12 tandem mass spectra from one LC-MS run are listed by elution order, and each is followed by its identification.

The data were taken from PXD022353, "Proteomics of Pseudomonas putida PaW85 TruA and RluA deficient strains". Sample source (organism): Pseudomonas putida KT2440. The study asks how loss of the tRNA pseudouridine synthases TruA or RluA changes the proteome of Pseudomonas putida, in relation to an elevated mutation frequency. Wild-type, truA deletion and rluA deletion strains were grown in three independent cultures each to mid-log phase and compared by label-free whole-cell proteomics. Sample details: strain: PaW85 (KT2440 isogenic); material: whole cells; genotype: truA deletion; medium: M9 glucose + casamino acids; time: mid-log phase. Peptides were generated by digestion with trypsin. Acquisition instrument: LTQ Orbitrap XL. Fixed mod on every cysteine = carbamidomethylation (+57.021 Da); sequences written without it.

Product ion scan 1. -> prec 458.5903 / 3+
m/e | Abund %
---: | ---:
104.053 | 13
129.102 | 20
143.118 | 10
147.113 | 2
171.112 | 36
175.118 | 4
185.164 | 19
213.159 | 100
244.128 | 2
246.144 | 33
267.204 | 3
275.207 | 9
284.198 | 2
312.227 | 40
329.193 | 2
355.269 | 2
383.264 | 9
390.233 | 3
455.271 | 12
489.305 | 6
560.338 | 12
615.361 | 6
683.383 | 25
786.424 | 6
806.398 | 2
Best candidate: VRQALDMAVDKK (confidence 0.99)
Explained intensity: 27%
Backbone bonds with an ion: 8 of 11
Order not shown by the fragments: V1-A4
Assigned peaks: 104.053 Imm-M | 129.102 y1-H2O | 147.113 y1 | 275.207 y2 | 390.233 y3 | 455.271 b4 | 489.305 y4 | 560.338 y5 | 683.383 b6 | 806.398 y7

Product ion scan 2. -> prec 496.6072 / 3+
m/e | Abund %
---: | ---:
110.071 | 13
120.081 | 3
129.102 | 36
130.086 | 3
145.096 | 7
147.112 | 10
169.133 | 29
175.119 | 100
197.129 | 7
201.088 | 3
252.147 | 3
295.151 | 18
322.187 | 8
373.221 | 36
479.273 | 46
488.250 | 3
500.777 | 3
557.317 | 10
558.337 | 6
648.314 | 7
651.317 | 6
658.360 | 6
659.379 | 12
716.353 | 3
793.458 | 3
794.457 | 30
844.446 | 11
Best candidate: ATTTLGVKLDDPTR (confidence 0.99)
Explained intensity: 42%
Backbone bonds with an ion: 8 of 13
Order not shown by the fragments: A1-T2, G6-V7, L9-D10, P12-T13
Assigned peaks: 145.096 a2 | 175.119 y1 | 373.221 y3 | 488.250 y4 | 500.777 y9²⁺ | 557.317 y10²⁺ | 658.360 y12²⁺ | 716.353 y6 | 844.446 y7

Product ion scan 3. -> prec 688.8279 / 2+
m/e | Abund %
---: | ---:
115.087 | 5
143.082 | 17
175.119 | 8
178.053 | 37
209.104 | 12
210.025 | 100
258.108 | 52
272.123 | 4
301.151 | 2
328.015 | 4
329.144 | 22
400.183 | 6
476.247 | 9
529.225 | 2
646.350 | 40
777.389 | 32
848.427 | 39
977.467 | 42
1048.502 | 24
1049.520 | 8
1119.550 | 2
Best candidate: AADAAEAMGITAER (confidence 0.99)
Explained intensity: 66%
Backbone bonds with an ion: 9 of 13
Order not shown by the fragments: G9-I10, T11-E13
Assigned peaks: 115.087 a2 | 143.082 b2 | 175.119 y1 | 258.108 b3 | 272.123 internal AAE | 301.151 a4 | 329.144 b4 | 400.183 b5 | 476.247 y4 | 529.225 b6 | 646.350 y6 | 777.389 y7 | 848.427 y8 | 977.467 y9 | 1048.502 y10 | 1119.550 y11

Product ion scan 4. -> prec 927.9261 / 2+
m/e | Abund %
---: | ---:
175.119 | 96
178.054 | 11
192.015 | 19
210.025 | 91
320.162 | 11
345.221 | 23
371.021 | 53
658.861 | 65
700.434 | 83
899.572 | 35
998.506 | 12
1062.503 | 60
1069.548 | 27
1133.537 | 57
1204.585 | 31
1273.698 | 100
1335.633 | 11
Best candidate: TAFAEMAAGNDNM[Oxidation]AVAVR (confidence 0.90)
Explained intensity: 42%
Backbone bonds with an ion: 7 of 17
Order not shown by the fragments: T1-F3, A4-E5, G9-V15, A16-V17
Assigned peaks: 175.119 y1 | 320.162 b3 | 345.221 y3 | 998.506 y10-CH4SO | 1062.503 y10 | 1069.548 y11-CH4SO | 1133.537 y11 | 1204.585 y12 | 1335.633 y13

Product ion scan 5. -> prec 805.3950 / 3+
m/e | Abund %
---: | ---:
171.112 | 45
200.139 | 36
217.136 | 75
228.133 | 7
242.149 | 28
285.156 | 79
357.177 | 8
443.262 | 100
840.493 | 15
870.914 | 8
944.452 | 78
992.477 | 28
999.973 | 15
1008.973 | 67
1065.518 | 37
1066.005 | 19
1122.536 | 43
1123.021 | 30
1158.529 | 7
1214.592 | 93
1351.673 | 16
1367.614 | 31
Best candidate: VANLEFNQFHPTCLYHPQAK (confidence 0.90)
Explained intensity: 73%
Backbone bonds with an ion: 8 of 19
Order not shown by the fragments: V1-A2, N7-F9, P11-H16, P17-K20
Assigned peaks: 171.112 b2 | 200.139 y2-H2O | 228.133 internal NL | 285.156 b3 | 357.177 internal NLE | 443.262 y4 | 870.914 y14²⁺ | 944.452 y15²⁺ | 999.973 y16-H2O²⁺ | 1008.973 y16²⁺ | 1065.518 y17²⁺ | 1122.536 y18²⁺ | 1214.592 y10 | 1351.673 y11

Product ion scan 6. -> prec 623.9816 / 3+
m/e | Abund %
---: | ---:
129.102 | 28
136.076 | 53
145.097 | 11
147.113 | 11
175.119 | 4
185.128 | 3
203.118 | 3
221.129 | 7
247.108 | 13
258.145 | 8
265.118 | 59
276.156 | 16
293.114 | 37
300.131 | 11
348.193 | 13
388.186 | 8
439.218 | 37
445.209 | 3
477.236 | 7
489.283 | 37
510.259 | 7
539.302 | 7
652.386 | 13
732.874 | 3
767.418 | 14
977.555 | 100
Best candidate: EYLGMNGQPLDLHNLR (confidence 0.90)
Explained intensity: 68%
Backbone bonds with an ion: 7 of 15
Order not shown by the fragments: E1-Y2, G4-Q8, P9-L10, H13-L15
Assigned peaks: 136.076 Imm-Y | 175.119 y1 | 265.118 a2 | 293.114 b2 | 300.131 internal NGQ | 388.186 b3-H2O | 445.209 b4-H2O | 489.283 y8²⁺ | 539.302 y4 | 652.386 y5 | 732.874 y13²⁺ | 767.418 y6 | 977.555 y8

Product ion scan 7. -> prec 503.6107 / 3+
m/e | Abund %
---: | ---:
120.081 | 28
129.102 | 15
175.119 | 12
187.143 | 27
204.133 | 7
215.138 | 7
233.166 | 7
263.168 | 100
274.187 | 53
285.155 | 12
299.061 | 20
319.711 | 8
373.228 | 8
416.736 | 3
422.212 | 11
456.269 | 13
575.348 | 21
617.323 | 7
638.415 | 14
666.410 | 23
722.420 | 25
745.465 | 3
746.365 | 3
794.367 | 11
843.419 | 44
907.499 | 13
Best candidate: LRWPIPEDLDVR (confidence 0.99)
Explained intensity: 38%
Backbone bonds with an ion: 6 of 11
Order not shown by the fragments: L1-W3, P4-I5, D8-D10
Assigned peaks: 175.119 y1 | 274.187 y2 | 373.228 b6-H2O²⁺ | 422.212 y7²⁺ | 456.269 b3 | 617.323 y5 | 638.415 a5 | 666.410 b5 | 746.365 y6 | 843.419 y7

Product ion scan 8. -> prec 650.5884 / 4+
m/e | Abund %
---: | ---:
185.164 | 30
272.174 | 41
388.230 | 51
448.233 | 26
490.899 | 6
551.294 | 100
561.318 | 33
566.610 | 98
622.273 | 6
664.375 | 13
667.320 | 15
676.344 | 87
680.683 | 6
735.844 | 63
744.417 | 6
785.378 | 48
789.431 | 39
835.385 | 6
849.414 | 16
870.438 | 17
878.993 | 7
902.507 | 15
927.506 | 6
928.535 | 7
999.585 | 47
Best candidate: RMEGVFDVQRDHVQLLDLAMAR (confidence 0.90)
Explained intensity: 57%
Backbone bonds with an ion: 9 of 21
Order not shown by the fragments: R1-D7, V8-D11, A19-R22
Assigned peaks: 448.233 y4 | 490.899 b12³⁺ | 561.318 y5 | 566.610 b14³⁺ | 667.320 b11²⁺ | 676.344 y6 | 735.844 b12²⁺ | 785.378 b13²⁺ | 789.431 y7 | 835.385 b7 | 849.414 b14²⁺ | 902.507 y8

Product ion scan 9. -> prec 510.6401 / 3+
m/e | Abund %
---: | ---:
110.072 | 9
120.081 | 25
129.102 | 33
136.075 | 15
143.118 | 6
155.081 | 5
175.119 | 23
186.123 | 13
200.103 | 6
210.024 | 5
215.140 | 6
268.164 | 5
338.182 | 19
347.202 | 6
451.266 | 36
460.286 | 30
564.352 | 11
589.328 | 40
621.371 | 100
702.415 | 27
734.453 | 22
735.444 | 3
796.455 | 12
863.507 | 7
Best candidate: GKLPGLTELGLLYR (confidence 0.99)
Explained intensity: 58%
Backbone bonds with an ion: 7 of 13
Order not shown by the fragments: G1-K2, L3-E8
Assigned peaks: 136.075 Imm-Y | 155.081 internal PG | 175.119 y1 | 186.123 b2 | 215.140 internal LT | 268.164 internal LPG | 338.182 y2 | 451.266 y3 | 564.352 y4 | 621.371 y5 | 734.453 y6 | 796.455 b8

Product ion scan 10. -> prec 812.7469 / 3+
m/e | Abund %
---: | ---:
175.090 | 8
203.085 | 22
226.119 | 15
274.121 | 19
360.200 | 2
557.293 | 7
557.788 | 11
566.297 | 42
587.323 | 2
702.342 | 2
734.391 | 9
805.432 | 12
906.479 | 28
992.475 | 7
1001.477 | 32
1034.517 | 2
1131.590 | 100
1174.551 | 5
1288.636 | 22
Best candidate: TATNSNLFANASIPQTAFNLGQR (confidence 0.90)
Explained intensity: 74%
Backbone bonds with an ion: 7 of 22
Order not shown by the fragments: T1-L7, F8-I13, P14-Q15, N19-L20, G21-R23
Assigned peaks: 226.119 internal PQ | 360.200 y3 | 557.293 y10-H2O²⁺ | 557.788 y10-NH3²⁺ | 566.297 y10²⁺ | 587.323 y5 | 702.342 b7 | 734.391 y6 | 805.432 y7 | 906.479 y8 | 1131.590 y10 | 1174.551 b12-H2O | 1288.636 b13-NH3

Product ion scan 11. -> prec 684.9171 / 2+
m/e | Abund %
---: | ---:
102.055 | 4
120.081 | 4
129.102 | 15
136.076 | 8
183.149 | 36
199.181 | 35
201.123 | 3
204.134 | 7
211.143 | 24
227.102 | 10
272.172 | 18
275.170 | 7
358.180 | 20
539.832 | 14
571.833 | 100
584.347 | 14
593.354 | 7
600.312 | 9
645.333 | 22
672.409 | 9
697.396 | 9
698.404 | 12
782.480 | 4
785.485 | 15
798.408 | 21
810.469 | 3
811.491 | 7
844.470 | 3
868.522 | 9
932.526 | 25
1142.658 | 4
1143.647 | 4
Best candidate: LIPLM[Oxidation]IVNALAGK (confidence 0.99)
Explained intensity: 69%
Backbone bonds with an ion: 6 of 12
Order not shown by the fragments: P3-L4, V7-L10, G12-K13
Assigned peaks: 129.102 y1-H2O | 183.149 internal IP-CO | 199.181 a2 | 204.134 y2 | 211.143 internal IP | 275.170 y3 | 358.180 internal PLM[Oxidation] | 539.832 y11-CH4SO²⁺ | 571.833 y11²⁺ | 584.347 b5 | 672.409 y7 | 785.485 y8 | 868.522 y9-CH4SO | 932.526 y9 | 1142.658 y11

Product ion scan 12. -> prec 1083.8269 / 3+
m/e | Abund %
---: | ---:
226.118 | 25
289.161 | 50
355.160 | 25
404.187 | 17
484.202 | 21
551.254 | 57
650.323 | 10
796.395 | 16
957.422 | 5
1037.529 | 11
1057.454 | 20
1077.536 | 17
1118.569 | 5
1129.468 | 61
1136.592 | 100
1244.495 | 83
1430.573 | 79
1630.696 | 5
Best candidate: GGILKYFEEVPQEESLWDGDCFVFDNR (confidence 0.90)
Explained intensity: 94%
Backbone bonds with an ion: 11 of 26
Order not shown by the fragments: G1-E9, P11-E14, S15-L16, G19-D20, C21-F22, N26-R27
Assigned peaks: 226.118 internal PQ | 289.161 y2 | 355.160 internal PQE | 404.187 y3 | 484.202 internal PQEE | 551.254 y4 | 650.323 y5 | 957.422 y7 | 1037.529 b9 | 1057.454 y17²⁺ | 1129.468 y9 | 1136.592 b10 | 1244.495 y10 | 1430.573 y11 | 1630.696 y13